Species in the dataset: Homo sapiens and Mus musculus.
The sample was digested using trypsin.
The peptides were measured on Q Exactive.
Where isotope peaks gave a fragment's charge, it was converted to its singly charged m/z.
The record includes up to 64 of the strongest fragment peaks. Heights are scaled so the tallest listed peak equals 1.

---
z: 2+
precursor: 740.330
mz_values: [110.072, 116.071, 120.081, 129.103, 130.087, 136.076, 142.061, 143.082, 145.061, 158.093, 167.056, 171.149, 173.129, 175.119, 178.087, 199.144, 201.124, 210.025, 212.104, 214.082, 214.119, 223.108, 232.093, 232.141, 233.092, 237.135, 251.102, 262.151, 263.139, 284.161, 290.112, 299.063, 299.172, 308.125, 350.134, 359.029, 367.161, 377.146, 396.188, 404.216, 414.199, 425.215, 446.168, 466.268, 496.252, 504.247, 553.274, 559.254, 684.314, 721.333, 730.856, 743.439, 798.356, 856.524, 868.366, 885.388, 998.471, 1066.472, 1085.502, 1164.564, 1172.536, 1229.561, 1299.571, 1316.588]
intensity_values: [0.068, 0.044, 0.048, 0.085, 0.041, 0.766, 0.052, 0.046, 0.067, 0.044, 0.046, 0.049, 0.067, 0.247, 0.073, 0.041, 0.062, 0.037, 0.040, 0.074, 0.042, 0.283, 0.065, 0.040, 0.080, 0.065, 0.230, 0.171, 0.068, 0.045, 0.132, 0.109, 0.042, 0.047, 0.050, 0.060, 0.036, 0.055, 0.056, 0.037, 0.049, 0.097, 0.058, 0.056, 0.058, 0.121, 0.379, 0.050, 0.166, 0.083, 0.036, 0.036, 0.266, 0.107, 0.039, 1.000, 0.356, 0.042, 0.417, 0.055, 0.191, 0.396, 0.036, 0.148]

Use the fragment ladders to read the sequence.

Precursor m/z 740.330, charge 2+, neutral mass 1478.645 Da.

y series (read from the C-terminus; start 19.018, water plus a proton):
y1 175.119: +156.101 = R
y2 262.151: +87.032 = S
y3 425.215: +163.064 = Y
y4 496.252: +71.037 = A
y5 553.274: +57.022 = G
y6 684.314: +131.040 = M
y7 798.356: +114.042 = N
y8 885.388: +87.032 = S
y9 998.471: +113.083 = L/I
y10 1085.502: +87.031 = S
y11 1172.536: +87.034 = S
y12 1229.561: +57.025 = G
y13 1316.588: +87.027 = S
Last y ion to MH+: 163.06 = Y

b ladder (N-terminus first), start = proton (1.007):
b2 251.102: +250.095 = tentatively S + Y, order unknown
b3 308.125: +57.023 = G

Calculated mass 1478.646 Da; matched peptide YSGSSLSNMGAYSR. These steps cannot tell L from I.

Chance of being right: 99%
Peak annotations: {"885.388": "y8", "136.076": "Y immonium", "1085.502": "y10", "1229.561": "y12", "553.274": "y5", "998.471": "y9", "223.108": "a2", "798.356": "y7", "175.119": "y1", "251.102": "b2", "1172.536": "y11", "262.151": "y2", "684.314": "y6", "1316.588": "y13", "290.112": "b3-H2O", "425.215": "y3", "233.092": "b2-H2O", "214.082": "int(SGS-H2O)", "173.129": "int(SL-CO)", "145.061": "int(SG)", "232.093": "int(SGS)", "201.124": "int(SL)", "496.252": "y4", "377.146": "b4-H2O", "308.125": "b3", "158.093": "y1-NH3", "868.366": "y8-NH3", "1299.571": "y13-NH3"}